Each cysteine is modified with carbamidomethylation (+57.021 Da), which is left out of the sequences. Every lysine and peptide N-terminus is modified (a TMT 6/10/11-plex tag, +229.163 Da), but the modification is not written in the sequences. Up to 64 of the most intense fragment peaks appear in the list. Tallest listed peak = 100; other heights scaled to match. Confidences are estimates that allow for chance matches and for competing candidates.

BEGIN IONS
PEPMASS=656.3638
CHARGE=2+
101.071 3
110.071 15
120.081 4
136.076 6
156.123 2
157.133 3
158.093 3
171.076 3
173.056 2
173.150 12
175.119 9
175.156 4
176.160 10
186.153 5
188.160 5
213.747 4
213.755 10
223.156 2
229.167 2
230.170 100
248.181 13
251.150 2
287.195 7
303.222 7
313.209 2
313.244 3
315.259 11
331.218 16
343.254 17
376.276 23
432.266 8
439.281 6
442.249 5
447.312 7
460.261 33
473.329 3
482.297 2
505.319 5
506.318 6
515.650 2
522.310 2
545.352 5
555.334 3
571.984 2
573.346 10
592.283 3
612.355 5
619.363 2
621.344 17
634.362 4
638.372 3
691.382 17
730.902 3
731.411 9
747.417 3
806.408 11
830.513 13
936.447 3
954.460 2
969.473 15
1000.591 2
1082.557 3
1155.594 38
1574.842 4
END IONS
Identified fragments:
376.276,y1 +K
505.319,y2 +E
634.362,y3 +E
691.382,y4 +G
806.408,y5 +D
969.473,y6 +Y
343.254,b1 +I
506.318,b2 +Y
621.344,b3 +D
936.447,b6 +GEE
315.259,a1
136.076,Imm-Y
230.170,intact tag
Best hit: IYDGEEK (0.99)
Molecular formula: C53[13C]8H96N10[15N]2O19; Calculated monoisotopic mass: 1310.7124 Da; Explained intensity: 42%; Precursor neutral mass: 1310.713 Da

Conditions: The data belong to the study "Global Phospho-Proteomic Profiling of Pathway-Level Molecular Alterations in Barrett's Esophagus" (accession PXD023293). The sample analysed here came from Homo sapiens. Experimental condition: material: esophageal biopsy; multiplexed: Barrett's esophagus, paired adjacent normal and non-Barrett's control biopsies. The enzyme used for digestion was trypsin. Measurements were performed with Q Exactive HF-X as the instrument. Fragments with a clear isotope pattern were recalculated as singly charged ions.